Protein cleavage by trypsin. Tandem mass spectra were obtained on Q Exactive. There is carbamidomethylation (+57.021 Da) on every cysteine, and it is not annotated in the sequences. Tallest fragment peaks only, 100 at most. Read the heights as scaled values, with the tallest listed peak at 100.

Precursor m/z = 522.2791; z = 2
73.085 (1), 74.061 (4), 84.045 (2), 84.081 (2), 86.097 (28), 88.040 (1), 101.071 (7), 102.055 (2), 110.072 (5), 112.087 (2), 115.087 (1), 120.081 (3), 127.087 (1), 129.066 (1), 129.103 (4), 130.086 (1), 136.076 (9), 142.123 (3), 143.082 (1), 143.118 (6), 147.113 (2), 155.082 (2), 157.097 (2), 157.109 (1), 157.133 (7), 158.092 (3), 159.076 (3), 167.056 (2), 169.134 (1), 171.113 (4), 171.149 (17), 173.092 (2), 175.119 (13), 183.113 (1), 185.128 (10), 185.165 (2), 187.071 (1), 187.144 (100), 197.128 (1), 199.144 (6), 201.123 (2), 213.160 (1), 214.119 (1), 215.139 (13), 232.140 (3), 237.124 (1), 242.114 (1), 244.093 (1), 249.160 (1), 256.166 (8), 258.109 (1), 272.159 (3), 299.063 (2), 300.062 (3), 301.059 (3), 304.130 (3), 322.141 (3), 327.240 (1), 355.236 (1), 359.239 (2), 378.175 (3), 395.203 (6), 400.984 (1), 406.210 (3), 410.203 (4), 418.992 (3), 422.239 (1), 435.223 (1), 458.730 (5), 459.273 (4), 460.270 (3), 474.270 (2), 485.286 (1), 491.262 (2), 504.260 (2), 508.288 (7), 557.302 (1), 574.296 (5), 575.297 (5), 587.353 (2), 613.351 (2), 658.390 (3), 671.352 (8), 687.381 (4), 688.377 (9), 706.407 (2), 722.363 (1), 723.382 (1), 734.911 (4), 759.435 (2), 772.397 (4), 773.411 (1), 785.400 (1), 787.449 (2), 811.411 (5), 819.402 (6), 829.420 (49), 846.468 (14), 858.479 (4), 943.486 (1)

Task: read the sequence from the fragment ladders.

For precursor m/z 522.2791 and charge 2+: neutral mass 1042.544 Da.

We read the y series from the C-terminus, starting from water plus a proton (19.018):
y1 175.119: +156.101 = R
y2 232.140: +57.021 = G
y3 395.203: +163.063 = Y
y4 508.288: +113.085 = L/I
y5 671.352: +163.064 = Y
y6 772.397: +101.045 = T
y7 829.420: +57.023 = G
Between the last y ion and the whole peptide (MH+): 214.13 = perhaps L/I + T (order unknown)

b ladder, starting at 1.007 for a proton, read from the N-terminus:
b2 215.139: +214.132 = perhaps L/I + T (order unknown)
b3 272.159: +57.020 = G

Sequence with mass gaps: [214.132 Da]GTYLYGR. I and L are not distinguished.

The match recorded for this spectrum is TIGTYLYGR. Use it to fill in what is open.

214.132 = TI (calculated 214.132)
The peptide's calculated mass is 1042.545 Da.

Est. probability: 99%
Peak identities: a1 74.061 | imm(L/I) 86.097 | imm(R-17) 112.087 | imm(Y) 136.076 | IG-28 internal 143.118 | y1-18 157.109 | y1-17 158.092 | GT internal 159.076 | IG internal 171.113 | y1 175.119 | a2 187.144 | b2-18 197.128 | b2 215.139 | y2 232.140 | b3 272.159 | GTY-18 internal 304.130 | GTY internal 322.141 | y3-17 378.175 | y3 395.203 | y7-18^2 406.210 | IGTY internal 435.223 | y4-17 491.262 | y4 508.288 | y5 671.352 | y6 772.397 | y7-18 811.411 | y7 829.420
Further peaks fit a co-eluting peptide: VVSTALDLAR, 2+, precursor 522.81. Ions: b2 199.144 | y3 359.239 | y4 474.270 | y5 587.353 | y6 658.390 | y7 759.435 | y8 846.468